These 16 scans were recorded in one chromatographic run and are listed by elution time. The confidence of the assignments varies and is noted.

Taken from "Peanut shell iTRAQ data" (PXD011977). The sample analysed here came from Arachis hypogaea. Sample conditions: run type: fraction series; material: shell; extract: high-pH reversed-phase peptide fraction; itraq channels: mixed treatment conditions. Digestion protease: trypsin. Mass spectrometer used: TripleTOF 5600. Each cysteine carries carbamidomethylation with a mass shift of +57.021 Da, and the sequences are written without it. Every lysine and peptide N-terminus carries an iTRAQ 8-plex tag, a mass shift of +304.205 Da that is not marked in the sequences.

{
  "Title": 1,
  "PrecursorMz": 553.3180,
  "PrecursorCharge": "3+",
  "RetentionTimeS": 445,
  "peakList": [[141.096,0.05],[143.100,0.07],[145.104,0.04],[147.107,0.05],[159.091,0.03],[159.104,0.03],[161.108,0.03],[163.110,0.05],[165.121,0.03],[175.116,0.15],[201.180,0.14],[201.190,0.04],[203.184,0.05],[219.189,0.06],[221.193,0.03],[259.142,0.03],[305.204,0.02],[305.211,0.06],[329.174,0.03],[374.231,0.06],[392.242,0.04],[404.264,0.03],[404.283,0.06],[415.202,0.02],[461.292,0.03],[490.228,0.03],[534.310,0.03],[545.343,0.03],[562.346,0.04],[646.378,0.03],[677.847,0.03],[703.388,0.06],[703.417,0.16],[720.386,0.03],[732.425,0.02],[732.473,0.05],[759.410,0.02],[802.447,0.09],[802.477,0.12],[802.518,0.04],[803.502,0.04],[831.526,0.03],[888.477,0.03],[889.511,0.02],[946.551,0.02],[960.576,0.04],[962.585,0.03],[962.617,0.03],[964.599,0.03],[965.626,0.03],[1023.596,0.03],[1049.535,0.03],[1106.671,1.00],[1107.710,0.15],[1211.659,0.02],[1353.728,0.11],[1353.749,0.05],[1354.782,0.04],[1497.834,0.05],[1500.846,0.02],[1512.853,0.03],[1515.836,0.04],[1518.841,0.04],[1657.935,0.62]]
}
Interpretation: SAATTKWER - 90%
Fragment annotation:
mz,ion
1657.935,prec+
175.116,y1+
305.211,intact tag
1354.782,b7+
392.242,b1+
534.310,b3+
1023.596,y5+
490.228,y3+
159.091,imm W

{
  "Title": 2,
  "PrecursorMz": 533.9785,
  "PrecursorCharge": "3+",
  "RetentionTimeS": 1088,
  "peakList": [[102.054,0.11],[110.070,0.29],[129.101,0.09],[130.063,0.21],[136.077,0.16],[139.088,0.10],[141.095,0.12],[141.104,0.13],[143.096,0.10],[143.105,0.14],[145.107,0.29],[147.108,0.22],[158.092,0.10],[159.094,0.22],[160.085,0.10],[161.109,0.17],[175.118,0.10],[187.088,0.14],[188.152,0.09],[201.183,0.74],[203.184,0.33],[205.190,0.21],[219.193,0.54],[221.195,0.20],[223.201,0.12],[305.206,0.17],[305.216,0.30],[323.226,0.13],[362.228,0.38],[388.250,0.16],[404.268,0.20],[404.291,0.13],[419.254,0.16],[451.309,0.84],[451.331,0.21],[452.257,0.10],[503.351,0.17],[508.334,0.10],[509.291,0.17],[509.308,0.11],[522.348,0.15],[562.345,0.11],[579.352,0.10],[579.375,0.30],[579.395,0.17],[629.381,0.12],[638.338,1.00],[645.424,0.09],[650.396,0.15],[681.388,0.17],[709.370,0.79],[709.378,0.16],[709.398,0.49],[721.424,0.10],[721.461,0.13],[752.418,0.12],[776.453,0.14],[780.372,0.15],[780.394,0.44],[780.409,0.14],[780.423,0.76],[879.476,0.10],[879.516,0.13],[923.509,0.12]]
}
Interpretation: GFEAAVAAGAK - 99%
Fragment annotation:
mz,ion
638.338,b3+
451.309,y1+
780.423,b5+
362.228,b1+
579.375,y3+
709.378,b4+
650.396,y4+
522.348,y2+
721.461,y5+
752.418,a5+
562.345,y3-NH3+
509.308,b2+
102.054,imm E
879.476,b6+

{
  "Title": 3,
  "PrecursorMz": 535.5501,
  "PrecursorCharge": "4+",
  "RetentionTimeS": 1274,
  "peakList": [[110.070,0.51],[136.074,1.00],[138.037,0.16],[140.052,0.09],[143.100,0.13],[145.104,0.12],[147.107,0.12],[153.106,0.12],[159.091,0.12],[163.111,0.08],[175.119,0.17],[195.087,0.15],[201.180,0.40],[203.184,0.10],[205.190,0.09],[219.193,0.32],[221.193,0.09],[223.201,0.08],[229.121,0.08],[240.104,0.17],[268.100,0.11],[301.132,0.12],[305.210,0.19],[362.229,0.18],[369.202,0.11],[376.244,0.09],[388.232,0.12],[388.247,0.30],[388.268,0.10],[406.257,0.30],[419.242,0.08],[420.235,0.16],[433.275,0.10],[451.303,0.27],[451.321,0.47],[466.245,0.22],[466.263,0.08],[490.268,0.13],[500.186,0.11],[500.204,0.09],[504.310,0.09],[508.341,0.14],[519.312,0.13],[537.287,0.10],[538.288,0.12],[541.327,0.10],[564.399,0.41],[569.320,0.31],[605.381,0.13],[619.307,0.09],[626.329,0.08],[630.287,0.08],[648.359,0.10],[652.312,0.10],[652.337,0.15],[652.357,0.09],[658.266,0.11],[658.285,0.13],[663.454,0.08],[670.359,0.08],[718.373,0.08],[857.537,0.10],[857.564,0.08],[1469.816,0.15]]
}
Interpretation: TYTPTADDIGHVLK - 90%
Fragment annotation:
mz,ion
136.074,imm Y
110.070,imm H
564.399,y2+
569.320,b2+
406.257,b1+
305.210,intact tag
1469.816,y11+
541.327,a2+
652.357,b3-H2O+

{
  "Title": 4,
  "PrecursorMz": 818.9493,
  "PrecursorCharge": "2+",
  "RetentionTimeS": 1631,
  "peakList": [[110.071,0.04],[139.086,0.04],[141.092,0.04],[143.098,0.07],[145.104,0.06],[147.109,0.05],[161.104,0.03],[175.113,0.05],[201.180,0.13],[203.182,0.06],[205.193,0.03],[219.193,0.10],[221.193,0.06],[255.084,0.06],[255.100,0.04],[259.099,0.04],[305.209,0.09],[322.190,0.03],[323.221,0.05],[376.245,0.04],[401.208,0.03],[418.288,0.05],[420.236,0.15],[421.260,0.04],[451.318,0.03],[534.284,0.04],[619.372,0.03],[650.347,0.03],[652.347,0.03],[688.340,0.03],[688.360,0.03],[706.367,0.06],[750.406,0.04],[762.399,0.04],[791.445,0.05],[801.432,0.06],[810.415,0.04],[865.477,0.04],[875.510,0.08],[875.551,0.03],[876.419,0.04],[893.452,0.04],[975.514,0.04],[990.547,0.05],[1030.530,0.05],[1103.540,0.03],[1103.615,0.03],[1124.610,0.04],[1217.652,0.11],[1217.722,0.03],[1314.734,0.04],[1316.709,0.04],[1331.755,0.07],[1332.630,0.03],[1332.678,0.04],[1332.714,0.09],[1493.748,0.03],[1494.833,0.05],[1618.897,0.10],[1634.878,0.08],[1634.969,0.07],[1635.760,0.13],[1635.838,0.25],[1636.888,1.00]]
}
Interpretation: DNIDNVQIVFR - 99%
Fragment annotation:
mz,ion
420.236,b1+
1217.652,y10+
875.510,y7+
990.547,y8+
762.399,b4+
975.514,b6+
534.284,b2+
421.260,y3+
876.419,b5+
322.190,y2+
619.372,a3+
1103.615,y9+

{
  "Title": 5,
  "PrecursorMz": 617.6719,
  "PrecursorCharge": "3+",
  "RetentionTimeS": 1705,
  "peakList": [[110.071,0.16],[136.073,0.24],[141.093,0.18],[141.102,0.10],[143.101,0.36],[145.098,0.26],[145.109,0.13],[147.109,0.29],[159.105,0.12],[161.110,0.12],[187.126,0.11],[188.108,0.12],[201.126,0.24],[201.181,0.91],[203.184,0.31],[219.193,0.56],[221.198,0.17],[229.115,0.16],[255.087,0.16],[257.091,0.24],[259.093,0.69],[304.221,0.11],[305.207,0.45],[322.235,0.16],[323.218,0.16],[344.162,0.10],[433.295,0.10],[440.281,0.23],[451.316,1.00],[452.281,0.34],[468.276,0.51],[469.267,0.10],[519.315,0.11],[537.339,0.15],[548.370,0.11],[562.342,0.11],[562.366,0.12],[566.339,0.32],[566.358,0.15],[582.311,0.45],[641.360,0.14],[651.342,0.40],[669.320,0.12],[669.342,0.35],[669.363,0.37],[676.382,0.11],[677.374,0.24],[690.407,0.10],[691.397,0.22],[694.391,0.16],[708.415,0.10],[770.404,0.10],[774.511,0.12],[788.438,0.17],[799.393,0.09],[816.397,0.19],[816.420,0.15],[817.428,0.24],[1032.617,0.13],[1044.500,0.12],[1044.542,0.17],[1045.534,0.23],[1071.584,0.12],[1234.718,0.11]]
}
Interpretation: YNSFIDLQDK - 99%
Fragment annotation:
mz,ion
451.316,y1+
468.276,b1+
582.311,b2+
651.342,b3-H2O+
669.342,b3+
566.339,y2+
677.374,y3-NH3+
136.073,imm Y
440.281,a1+
1044.542,b6+
694.391,y3+
816.420,b4+
641.360,a3+
676.382,y3-H2O+
799.393,b4-NH3+

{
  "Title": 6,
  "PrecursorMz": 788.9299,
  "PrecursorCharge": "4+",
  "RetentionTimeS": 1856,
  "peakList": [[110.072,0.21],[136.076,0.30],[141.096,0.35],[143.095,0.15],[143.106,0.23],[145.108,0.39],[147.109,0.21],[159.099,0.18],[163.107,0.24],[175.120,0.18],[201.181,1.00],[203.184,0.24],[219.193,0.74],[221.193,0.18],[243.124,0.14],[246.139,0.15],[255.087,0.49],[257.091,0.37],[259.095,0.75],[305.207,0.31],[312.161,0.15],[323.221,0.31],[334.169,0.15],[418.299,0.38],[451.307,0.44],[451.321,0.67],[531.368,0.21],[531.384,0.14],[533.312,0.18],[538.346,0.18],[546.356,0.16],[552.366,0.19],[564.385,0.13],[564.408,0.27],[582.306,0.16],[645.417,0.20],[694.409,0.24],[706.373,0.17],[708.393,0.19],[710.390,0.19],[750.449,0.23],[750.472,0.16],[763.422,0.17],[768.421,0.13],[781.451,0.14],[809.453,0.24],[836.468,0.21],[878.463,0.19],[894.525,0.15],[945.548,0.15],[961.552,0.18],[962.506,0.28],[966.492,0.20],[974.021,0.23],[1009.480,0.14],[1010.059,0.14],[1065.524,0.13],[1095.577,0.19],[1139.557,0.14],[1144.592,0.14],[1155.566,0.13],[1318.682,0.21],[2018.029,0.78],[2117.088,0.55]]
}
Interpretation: LLYGEEEGDNRPVIGAVAAGSGELK - 90%
Fragment annotation:
mz,ion
451.321,y1+
418.299,b1+
136.076,imm Y
564.408,y2+
974.021,b15++
750.472,y4+
894.525,y6+
531.384,b2+

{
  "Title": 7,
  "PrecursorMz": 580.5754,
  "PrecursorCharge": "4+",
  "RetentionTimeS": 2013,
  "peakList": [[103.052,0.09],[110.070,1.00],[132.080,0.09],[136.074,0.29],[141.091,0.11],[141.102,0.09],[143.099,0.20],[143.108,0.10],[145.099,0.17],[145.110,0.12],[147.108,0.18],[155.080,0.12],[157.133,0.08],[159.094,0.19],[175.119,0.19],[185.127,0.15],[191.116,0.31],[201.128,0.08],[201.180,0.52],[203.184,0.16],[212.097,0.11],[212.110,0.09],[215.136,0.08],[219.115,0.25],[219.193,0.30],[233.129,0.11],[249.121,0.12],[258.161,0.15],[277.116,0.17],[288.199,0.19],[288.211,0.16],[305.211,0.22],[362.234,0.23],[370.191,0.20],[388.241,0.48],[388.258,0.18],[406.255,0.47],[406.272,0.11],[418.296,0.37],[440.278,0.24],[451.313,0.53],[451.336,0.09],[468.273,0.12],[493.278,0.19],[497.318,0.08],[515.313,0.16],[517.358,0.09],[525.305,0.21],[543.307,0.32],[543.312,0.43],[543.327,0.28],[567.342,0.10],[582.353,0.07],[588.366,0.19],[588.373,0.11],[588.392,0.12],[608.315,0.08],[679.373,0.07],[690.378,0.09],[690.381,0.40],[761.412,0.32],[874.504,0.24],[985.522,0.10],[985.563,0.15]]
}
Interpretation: THFALAFELPGGWHK - 99%
Fragment annotation:
mz,ion
110.070,imm H
451.313,y1+
406.255,b1+
543.312,b2+
690.381,b3+
761.412,b4+
874.504,b5+
305.211,intact tag
525.305,b2-H2O+
159.094,imm W
493.278,y6++
515.313,a2+
985.563,y6+
588.373,y2+
679.373,y9-NH3++

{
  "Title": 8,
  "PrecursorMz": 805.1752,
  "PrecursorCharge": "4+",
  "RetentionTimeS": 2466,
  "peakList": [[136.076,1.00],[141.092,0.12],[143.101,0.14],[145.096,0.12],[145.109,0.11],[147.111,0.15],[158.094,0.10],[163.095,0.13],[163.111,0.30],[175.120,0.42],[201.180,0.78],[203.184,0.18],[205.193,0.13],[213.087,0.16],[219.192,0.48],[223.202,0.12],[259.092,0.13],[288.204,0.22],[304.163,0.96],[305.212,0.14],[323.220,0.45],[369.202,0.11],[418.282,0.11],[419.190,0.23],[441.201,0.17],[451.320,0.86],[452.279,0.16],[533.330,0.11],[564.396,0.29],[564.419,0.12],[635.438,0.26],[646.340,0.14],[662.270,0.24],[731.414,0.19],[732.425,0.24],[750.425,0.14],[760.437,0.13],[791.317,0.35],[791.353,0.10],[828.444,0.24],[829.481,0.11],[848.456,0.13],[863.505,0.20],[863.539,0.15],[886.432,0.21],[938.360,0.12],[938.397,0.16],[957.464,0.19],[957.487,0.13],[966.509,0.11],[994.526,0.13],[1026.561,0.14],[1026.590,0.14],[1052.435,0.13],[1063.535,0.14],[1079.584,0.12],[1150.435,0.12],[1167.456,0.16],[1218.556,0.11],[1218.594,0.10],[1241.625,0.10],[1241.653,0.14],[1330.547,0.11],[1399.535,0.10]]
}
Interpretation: FGFDDAFNYKEEPDLDAALK - 90%
Fragment annotation:
mz,ion
136.076,imm Y
451.320,y1+
564.396,y2+
635.438,y3+
886.432,b5+
957.464,b6+
452.279,b1+
305.212,intact tag
1218.556,b8+

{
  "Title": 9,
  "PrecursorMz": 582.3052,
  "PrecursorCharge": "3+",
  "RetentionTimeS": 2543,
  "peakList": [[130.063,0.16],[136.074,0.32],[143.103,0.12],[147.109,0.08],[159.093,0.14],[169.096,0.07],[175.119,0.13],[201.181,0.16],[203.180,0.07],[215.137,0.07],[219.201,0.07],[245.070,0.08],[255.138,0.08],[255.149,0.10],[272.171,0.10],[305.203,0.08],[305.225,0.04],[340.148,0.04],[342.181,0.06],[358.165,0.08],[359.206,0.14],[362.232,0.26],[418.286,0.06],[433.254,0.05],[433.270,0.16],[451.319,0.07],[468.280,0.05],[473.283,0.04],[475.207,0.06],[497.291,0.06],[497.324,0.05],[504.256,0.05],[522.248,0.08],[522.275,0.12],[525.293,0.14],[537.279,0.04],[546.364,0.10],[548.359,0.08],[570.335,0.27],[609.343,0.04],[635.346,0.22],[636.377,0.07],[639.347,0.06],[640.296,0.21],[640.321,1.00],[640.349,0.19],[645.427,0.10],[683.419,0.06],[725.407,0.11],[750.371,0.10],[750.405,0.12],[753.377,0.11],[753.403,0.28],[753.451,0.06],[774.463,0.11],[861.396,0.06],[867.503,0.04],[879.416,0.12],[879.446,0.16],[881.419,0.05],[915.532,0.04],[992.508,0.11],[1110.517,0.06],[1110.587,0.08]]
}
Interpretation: GYDIIEDLYSPR - 99%
Fragment annotation:
mz,ion
640.321,b3+
136.074,imm Y
753.403,b4+
362.232,b1+
635.346,y5+
359.206,y3+
525.293,b2+
175.119,y1+
522.275,y4+
879.416,y7+
992.508,y8+
725.407,a4+
272.171,y2+
750.371,y6+
255.149,y2-NH3+
861.396,y7-H2O+
342.181,y3-NH3+
497.291,a2+
504.256,y4-H2O+

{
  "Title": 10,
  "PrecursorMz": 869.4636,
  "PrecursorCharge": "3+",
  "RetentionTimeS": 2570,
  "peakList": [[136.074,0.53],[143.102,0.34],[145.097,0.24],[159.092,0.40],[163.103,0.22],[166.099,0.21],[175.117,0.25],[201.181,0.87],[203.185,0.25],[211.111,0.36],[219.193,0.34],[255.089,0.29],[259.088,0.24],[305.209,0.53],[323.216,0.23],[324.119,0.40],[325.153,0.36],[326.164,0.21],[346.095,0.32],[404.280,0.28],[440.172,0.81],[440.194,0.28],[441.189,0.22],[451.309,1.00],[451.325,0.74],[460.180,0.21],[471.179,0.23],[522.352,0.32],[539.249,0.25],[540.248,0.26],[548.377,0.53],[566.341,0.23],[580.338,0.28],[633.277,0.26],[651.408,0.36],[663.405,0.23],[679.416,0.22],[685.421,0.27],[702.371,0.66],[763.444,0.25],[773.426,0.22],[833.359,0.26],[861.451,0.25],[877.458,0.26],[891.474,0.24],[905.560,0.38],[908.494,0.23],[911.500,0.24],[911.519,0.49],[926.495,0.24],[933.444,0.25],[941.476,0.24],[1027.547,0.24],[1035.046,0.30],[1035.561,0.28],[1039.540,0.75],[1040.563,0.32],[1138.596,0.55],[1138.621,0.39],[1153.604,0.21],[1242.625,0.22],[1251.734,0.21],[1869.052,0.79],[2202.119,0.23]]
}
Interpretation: SGTLFDNVLLTDDPEYAK - 90%
Fragment annotation:
mz,ion
1039.540,b7+
451.325,y1+
1138.596,b8+
136.074,imm Y
911.519,y5+
522.352,y2+
685.421,y3+
663.405,b4+
1242.625,y8+

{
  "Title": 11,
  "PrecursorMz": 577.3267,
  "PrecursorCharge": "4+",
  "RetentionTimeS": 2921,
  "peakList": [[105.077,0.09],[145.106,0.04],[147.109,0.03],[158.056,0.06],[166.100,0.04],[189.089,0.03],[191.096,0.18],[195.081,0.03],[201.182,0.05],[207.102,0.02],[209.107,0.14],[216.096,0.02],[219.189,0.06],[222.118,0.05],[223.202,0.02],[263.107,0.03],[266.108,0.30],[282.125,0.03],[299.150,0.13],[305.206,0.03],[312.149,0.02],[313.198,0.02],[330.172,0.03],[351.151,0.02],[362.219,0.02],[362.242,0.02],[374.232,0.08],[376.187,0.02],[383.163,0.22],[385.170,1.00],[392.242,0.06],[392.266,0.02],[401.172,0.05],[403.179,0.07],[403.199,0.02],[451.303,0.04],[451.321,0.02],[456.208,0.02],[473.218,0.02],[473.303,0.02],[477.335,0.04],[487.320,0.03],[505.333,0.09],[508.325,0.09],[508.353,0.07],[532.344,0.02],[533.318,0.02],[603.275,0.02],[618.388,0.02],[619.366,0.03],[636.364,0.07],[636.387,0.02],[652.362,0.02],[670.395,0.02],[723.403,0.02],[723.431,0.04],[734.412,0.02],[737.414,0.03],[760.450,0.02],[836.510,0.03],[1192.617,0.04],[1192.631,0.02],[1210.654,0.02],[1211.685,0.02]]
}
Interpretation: SLMTSGTLDFLLSQGK - 90%
Fragment annotation:
mz,ion
505.333,b2+
636.364,b3+
392.242,b1+
477.335,a2+
1192.617,b9-H2O+
723.431,y4+
487.320,b2-H2O+
836.510,y5+
737.414,b4+
619.366,y3-NH3+
451.321,y1+
636.387,y3+
362.219,y4++
618.388,y3-H2O+
1211.685,y8+

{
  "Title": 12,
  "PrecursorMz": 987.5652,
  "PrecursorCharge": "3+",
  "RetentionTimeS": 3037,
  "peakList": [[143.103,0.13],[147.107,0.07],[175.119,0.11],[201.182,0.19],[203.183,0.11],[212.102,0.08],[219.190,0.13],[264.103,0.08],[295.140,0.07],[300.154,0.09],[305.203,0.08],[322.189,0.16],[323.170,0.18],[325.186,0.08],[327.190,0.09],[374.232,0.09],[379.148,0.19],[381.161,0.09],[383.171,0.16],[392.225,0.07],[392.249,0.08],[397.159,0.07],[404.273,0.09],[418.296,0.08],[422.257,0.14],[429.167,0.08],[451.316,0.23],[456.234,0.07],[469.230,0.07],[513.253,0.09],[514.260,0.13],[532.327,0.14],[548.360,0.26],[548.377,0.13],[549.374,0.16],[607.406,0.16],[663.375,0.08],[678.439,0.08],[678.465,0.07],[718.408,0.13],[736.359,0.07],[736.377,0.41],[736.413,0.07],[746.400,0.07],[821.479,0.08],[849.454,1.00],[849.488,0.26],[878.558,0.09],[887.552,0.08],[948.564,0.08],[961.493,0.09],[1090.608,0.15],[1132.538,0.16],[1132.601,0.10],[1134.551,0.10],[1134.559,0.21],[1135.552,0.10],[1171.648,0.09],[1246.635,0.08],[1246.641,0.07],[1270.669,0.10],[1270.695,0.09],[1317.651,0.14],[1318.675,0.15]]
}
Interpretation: TSQDIPPQVIQTLAQSASLAGVK - 90%
Fragment annotation:
mz,ion
849.454,b5+
736.377,b4+
451.316,y1+
323.170,internal-PPQ
607.406,y3+
1270.695,b9+
878.558,y6+
678.439,y4+
325.186,internal-PQV

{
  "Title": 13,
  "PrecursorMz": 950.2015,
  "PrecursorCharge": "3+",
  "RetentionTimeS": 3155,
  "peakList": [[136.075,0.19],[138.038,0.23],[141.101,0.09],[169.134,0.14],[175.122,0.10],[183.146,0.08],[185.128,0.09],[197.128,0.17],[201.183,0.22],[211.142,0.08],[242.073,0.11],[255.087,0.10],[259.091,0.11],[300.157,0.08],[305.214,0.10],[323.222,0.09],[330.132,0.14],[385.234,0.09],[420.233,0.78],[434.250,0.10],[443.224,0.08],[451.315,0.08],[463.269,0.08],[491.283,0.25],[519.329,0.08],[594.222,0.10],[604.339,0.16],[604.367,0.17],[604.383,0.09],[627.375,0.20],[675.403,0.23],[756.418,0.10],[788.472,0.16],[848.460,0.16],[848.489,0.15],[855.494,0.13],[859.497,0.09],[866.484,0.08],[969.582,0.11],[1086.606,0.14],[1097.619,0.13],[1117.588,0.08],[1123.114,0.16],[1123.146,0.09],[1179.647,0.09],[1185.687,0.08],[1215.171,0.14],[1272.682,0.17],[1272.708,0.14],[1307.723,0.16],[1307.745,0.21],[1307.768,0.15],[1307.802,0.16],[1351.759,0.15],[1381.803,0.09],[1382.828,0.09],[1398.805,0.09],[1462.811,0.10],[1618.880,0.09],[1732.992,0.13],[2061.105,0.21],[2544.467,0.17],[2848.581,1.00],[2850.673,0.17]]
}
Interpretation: DALAIAEEIGYPVVVRPSYVLGGR - 90%
Fragment annotation:
mz,ion
2848.581,prec+
420.233,b1+
491.283,b2+
675.403,b4+
2061.105,y19+
136.075,imm Y
604.367,b3+
848.460,y8+
788.472,b5+
1123.114,y21++
1215.171,y23++
1086.606,y10-NH3+
175.122,y1+
1381.803,y13-NH3+
1398.805,y13+
1618.880,y15+
1179.647,y22++
859.497,b6+
463.269,a2+
1117.588,b8+
866.484,y16++
1185.687,y11-NH3+

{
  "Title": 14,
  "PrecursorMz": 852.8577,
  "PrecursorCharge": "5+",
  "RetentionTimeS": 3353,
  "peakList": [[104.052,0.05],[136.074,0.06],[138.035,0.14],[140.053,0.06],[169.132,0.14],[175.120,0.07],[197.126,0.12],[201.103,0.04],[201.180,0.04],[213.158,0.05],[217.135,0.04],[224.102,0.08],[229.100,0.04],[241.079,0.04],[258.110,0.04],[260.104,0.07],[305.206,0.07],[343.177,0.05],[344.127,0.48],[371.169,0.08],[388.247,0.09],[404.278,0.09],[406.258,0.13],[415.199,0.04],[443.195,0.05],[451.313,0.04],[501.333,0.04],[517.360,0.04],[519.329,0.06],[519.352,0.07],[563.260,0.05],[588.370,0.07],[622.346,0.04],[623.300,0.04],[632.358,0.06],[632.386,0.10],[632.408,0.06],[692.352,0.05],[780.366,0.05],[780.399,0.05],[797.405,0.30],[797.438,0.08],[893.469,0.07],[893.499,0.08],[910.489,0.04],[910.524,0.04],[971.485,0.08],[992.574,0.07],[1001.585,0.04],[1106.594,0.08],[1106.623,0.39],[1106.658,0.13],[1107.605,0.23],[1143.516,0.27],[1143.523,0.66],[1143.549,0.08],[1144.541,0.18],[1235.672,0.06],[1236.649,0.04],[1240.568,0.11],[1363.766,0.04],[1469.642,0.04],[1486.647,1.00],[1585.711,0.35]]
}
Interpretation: VLDPGSSFLELSQLAGHDLYGEPLPSAGIVTGIGPVHGR - 60% or anything else - 40%
Fragment annotation:
mz,ion
1107.605,b8+
632.386,b3+
404.278,b1+
893.499,y9+
175.120,y1+
992.574,y10+
136.074,imm Y
517.360,b2+
622.346,y6+

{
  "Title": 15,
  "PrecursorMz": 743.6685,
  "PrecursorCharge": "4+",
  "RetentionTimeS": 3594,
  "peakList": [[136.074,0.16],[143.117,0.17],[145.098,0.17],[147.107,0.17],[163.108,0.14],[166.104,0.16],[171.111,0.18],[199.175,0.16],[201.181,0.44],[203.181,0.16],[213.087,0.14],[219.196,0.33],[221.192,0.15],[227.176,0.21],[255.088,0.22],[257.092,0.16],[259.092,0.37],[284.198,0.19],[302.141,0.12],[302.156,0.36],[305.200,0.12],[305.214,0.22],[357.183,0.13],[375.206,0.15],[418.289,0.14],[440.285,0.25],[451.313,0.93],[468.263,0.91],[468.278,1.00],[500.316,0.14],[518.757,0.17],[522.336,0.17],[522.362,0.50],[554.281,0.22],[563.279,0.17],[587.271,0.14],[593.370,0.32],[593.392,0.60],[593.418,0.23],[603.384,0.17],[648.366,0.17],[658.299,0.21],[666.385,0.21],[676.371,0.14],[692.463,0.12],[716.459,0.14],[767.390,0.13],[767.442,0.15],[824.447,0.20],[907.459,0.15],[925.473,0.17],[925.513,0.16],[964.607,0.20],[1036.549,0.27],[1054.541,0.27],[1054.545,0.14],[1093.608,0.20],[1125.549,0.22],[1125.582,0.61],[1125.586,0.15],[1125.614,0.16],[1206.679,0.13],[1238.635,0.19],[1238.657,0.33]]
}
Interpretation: YPTTGTEALIMGILIEGTNVAAK - 99%
Fragment annotation:
mz,ion
468.278,b1+
451.313,y1+
1125.582,b8+
593.392,y3+
522.362,y2+
302.156,internal-IMG
1238.657,b9+
1054.541,b7+
440.285,a1+
305.214,intact tag
666.385,b3+
1093.608,y8+
824.447,b5+
284.198,internal-GIL
648.366,b3-H2O+
136.074,imm Y
587.271,internal-PTTGTE
1206.679,y9+
692.463,y4+

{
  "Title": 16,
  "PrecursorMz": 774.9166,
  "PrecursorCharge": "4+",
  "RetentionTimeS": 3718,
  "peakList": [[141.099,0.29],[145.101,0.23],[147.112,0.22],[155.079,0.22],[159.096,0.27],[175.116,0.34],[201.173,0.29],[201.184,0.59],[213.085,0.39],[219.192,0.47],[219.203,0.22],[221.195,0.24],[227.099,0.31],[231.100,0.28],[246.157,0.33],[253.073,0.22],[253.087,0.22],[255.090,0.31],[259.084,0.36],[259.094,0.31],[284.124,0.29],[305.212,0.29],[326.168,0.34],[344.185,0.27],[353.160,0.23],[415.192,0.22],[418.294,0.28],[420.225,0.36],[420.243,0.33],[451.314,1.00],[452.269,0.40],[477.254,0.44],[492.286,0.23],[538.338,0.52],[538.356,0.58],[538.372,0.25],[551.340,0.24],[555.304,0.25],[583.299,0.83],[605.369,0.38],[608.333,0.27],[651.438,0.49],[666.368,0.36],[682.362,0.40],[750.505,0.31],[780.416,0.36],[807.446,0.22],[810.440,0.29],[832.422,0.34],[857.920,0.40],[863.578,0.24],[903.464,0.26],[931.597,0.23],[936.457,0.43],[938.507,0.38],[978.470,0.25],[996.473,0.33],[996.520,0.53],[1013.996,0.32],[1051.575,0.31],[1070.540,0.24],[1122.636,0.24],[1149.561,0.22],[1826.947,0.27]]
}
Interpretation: DYVQQLALITELLGSPDESDLGFLR - 90%
Fragment annotation:
mz,ion
583.299,b2+
682.362,b3+
605.369,y5+
938.507,b5+
175.116,y1+
420.243,b1+
1051.575,b6+
305.212,intact tag
810.440,b4+
555.304,a2+
492.286,y4+
807.446,y7+